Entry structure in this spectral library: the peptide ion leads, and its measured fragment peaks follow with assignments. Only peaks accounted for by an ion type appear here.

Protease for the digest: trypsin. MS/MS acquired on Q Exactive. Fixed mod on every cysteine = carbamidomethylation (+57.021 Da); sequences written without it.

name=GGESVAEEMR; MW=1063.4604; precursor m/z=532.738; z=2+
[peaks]
'102.055': 31 imm(E)
'104.053': 4 imm(M)
'115.050': 26 b2
'158.092': 8 y1-NH3
'159.112': 11 SV-CO internal
'169.096': 5 SV-H2O internal
'175.118': 22 y1
'187.071': 7 GE internal
'187.107': 4 SV internal
'199.071': 11 ES-H2O internal
'201.086': 7 AE internal
'216.098': 4 a3
'217.081': 5 ES internal
'244.092': 12 b3
'274.102': 6 GES internal
'289.133': 8 y2-NH3
'306.159': 33 y2
'313.113': 13 b4-H2O
'330.127': 10 AEE internal
'435.200': 15 y3
'564.245': 19 y4
'635.280': 100 y5
'734.351': 23 y6
'821.380': 41 y7
Certainty: firm, 99%